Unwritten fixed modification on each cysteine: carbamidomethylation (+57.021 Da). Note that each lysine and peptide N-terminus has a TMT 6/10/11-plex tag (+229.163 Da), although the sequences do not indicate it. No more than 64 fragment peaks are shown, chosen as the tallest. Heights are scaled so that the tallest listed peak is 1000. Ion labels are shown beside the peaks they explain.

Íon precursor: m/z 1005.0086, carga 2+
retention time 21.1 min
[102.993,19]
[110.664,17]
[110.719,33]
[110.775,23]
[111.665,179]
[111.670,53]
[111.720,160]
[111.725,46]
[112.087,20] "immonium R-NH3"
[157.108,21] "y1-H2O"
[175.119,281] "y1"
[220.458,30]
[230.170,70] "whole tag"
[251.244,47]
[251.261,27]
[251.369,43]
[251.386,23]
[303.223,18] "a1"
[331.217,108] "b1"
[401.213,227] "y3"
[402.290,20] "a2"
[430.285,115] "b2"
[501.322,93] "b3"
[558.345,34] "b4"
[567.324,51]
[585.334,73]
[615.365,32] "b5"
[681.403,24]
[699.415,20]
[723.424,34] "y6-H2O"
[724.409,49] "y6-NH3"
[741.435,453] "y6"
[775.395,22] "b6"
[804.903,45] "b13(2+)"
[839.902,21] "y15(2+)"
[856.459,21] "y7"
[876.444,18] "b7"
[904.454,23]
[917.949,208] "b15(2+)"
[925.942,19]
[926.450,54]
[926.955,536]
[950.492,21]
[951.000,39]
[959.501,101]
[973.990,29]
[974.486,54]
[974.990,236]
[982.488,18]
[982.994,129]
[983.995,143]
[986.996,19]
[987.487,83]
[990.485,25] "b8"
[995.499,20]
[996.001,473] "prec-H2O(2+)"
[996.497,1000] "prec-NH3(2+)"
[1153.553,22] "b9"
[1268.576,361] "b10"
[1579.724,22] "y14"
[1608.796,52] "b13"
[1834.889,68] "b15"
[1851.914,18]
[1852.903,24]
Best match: TVAGGCTNYDALRPER, 0.99
Formula: C81[13C]4H138N25[15N]O28S
Calculated monoisotopic mass: 2007.9999 Da
Error: +1.4 ppm
Backbone bonds with an ion: 12 of 15
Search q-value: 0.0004
From protein: Periplasmic [NiFe] hydrogenase large subunit (DQK91_07035, A0A6P1ZIP9)
Residues: 226-241
Organism: Oceanidesulfovibrio marinus
Termini: one end was not made by the enzyme

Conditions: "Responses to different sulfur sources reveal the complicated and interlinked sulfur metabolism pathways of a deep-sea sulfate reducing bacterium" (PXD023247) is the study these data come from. The sample comes from Oceanidesulfovibrio marinus. Sample details: run type: fraction series; strain: CS1; material: cells. The proteins underwent trypsin digestion. Note that the data were acquired on Q Exactive Plus with HCD fragmentation.